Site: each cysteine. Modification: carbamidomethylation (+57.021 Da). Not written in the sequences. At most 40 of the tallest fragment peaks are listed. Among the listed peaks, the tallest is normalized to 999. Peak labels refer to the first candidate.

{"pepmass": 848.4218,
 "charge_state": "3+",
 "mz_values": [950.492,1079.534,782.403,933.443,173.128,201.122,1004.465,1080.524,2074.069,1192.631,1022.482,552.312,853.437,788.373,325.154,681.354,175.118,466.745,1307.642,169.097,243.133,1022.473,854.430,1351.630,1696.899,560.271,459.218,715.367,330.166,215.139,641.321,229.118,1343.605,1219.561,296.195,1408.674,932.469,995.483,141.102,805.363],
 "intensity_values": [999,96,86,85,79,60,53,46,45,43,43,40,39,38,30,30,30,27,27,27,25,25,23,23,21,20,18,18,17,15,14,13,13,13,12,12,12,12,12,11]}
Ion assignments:
175.118 → y1
552.312 → y4
681.354 → y5
782.403 → y6
853.437 → y7
950.492 → y8
1079.534 → y9
1307.642 → y11
201.122 → b2
459.218 → b5
560.271 → b6
788.373 → b8
1022.482 → b10
1351.630 → b13
466.745 → y8-18^2
641.321 → b7-18
1004.465 → b10-18
173.128 → a2
141.102 → internal PA-28
169.097 → internal PA
215.139 → internal LT
229.118 → internal VE
243.133 → internal LE
330.166 → internal TVE
Candidate: TVSGNTVEYALTDLEPATEYTLR
Assignment confidence: near certain
Precursor error: -0.1 ppm; Cleavages seen: 14 of 22; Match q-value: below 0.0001; Species: Homo sapiens; Neutral mass: 2542.244 Da; Order not fixed by the main ion series: T1-V2, S3-N5, V7-E8, Y9-A10, L11-T12, Y20-L22

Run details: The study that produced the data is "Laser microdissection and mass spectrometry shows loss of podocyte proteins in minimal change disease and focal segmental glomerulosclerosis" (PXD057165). The biological source of the sample is Homo sapiens. Conditions of this sample: material: kidney glomeruli (laser-microdissected, FFPE biopsy); clinical group: membranous nephropathy. The digest was prepared with trypsin. The spectra were recorded on Q Exactive.